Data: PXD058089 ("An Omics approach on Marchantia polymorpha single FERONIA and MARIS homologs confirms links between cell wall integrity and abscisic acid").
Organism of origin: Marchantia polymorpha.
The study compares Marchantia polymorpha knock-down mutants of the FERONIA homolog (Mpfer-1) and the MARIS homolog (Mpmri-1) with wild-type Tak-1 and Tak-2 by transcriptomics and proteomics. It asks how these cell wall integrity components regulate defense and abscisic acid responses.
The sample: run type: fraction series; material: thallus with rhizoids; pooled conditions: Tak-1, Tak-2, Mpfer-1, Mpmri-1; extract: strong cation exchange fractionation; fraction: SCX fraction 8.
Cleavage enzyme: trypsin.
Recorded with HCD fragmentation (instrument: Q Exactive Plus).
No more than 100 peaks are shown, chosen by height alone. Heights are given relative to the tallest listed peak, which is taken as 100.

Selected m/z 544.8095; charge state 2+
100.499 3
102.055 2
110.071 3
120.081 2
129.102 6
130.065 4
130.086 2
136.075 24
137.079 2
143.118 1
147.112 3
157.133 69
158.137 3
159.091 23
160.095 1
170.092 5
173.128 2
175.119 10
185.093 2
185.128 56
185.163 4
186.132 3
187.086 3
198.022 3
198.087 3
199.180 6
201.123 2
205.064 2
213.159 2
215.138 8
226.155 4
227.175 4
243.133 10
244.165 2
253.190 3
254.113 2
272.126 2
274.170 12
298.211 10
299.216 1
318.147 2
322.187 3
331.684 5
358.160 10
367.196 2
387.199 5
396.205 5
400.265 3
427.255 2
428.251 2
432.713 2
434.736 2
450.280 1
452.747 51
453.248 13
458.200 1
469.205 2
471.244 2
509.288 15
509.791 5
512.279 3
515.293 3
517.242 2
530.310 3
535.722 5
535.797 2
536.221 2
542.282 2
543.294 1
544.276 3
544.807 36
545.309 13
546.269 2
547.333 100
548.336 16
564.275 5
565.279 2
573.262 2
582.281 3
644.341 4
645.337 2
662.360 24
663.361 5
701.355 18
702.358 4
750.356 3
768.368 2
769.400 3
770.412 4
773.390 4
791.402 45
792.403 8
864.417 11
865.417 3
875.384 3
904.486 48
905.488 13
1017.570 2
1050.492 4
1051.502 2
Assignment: ALLEDPKFR
Assignment confidence: high
Next best: n/a
PTMs: none
Elemental formula: C50H81N13O14
Calculated monoisotopic mass: 1087.6026 Da
Share of listed intensity explained: 74%
Bonds covered: 8 of 8
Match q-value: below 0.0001
Observed mass: 1087.604 Da
Peak annotations: [(175.119, "y1+"), (322.187, "y2+"), (450.280, "y3+"), (547.333, "y4+"), (274.170, "y4++"), (662.360, "y5+"), (331.684, "y5++"), (791.402, "y6+"), (396.205, "y6++"), (904.486, "y7+"), (452.747, "y7++"), (1017.570, "y8+"), (509.288, "y8++"), (185.128, "b2+"), (298.211, "b3+"), (427.255, "b4+"), (542.282, "b5+"), (530.310, "y4-NH3+"), (773.390, "y6-H2O+"), (387.199, "y6-H2O++"), (157.133, "a2+"), (535.797, "p-H2O++"), (544.807, "p++"), (199.180, "int(LL-CO)"), (215.138, "int(LE-CO)"), (226.155, "int(PK)"), (227.175, "int(LL)"), (243.133, "int(LE)"), (358.160, "int(LED)"), (471.244, "int(LLED)"), (102.055, "immonium E"), (120.081, "immonium F"), (158.137, "a2+ M+1"), (186.132, "b2+ M+1"), (299.216, "b3+ M+1"), (453.248, "y7++ M+1"), (509.791, "y8++ M+1"), (545.309, "p++ M+1"), (548.336, "y4+ M+1"), (663.361, "y5+ M+1"), (792.403, "y6+ M+1"), (905.488, "y7+ M+1")]